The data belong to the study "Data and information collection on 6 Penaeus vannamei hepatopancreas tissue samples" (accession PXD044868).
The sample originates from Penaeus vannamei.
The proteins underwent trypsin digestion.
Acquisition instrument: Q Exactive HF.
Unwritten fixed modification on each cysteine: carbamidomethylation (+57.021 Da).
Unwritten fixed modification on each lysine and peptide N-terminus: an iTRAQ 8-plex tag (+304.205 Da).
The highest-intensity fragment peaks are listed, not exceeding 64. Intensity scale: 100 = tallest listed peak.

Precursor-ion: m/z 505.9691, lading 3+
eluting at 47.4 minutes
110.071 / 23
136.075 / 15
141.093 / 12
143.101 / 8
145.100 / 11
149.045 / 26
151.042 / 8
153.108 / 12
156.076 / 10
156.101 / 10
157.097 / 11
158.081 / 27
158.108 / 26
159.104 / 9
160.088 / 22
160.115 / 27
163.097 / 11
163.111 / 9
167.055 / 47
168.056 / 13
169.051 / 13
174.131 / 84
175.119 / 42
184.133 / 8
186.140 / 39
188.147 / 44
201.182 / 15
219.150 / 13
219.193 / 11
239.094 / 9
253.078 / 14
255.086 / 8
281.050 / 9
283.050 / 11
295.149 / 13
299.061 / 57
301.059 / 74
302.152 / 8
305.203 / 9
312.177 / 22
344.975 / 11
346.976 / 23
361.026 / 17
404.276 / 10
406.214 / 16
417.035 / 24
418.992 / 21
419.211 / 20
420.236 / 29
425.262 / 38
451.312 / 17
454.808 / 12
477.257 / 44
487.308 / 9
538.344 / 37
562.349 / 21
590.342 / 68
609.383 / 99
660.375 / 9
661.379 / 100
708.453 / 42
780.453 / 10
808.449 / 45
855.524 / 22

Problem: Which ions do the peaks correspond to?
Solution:
y1 +R 175.119
y2 +H 312.177
y3 +I 425.262
y4 +I 538.344
y5 +A 609.383
y6 +V 708.453
y7 +F 855.524
b1 +D 420.236
b2 +G 477.257
b3 +L 590.342
b4 +A 661.379
b5 +F 808.449
y2-17 295.149
a3 562.349
a5 780.453
imm(H) 110.071

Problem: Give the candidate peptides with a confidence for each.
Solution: DGLAFVAIIHR
Estimated probability: 99%